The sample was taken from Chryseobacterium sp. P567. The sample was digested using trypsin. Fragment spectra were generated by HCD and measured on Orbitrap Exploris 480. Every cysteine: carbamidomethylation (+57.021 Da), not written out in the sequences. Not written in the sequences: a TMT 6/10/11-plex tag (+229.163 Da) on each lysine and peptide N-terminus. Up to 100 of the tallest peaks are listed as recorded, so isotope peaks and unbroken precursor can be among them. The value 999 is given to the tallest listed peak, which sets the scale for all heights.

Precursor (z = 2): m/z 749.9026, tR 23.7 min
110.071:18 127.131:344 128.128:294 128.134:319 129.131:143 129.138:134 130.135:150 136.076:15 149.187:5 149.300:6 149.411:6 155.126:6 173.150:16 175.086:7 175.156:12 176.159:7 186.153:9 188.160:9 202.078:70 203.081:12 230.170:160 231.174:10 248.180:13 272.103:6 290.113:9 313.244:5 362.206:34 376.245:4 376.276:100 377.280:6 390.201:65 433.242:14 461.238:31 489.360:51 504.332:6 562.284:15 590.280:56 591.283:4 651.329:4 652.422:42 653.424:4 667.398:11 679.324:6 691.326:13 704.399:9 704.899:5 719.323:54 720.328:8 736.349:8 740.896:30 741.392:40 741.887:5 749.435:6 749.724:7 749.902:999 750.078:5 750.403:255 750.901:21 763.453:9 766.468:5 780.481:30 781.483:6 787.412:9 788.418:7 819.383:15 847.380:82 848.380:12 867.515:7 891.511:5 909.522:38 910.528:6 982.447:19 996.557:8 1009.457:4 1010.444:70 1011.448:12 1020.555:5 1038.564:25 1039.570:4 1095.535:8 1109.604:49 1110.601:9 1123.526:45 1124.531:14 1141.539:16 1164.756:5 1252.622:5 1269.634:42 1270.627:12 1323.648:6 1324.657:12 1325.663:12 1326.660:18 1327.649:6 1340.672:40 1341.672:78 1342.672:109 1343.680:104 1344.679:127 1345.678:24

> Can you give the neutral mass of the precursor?
In daltons, 1497.791, from (m/z − 1.00728) × 2.

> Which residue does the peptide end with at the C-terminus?
Residue: lysine (K).

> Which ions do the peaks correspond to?
127.131 tag reporter
128.128 tag reporter
128.134 tag reporter
129.131 tag reporter
129.138 tag reporter
130.135 tag reporter
136.076 Imm-Y
230.170 whole tag
231.174 whole tag M+1
362.206 a1
376.276 y1
377.280 y1 M+1
390.201 b1
433.242 a2
461.238 b2
489.360 y2
562.284 a3
590.280 b3
591.283 b3 M+1
652.422 y3
653.424 y3 M+1
691.326 a4
719.323 b4
720.328 b4 M+1
740.896 prec-H2O^2+
741.392 prec-NH3^2+
741.887 prec-NH3^2+ M+1
749.902 prec^2+
750.403 prec^2+ M+1
750.901 prec^2+ M+2
763.453 y4-NH3
780.481 y4
781.483 y4 M+1
819.383 a5
847.380 b5
848.380 b5 M+1
891.511 y5-H2O
909.522 y5
910.528 y5 M+1
982.447 a6
1010.444 b6
1011.448 b6 M+1
1020.555 y6-H2O
1038.564 y6
1039.570 y6 M+1
1095.535 a7
1109.604 y7
1110.601 y7 M+1
1123.526 b7
1124.531 b7 M+1

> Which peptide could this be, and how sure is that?
CAEEQYLK [confident, 99%]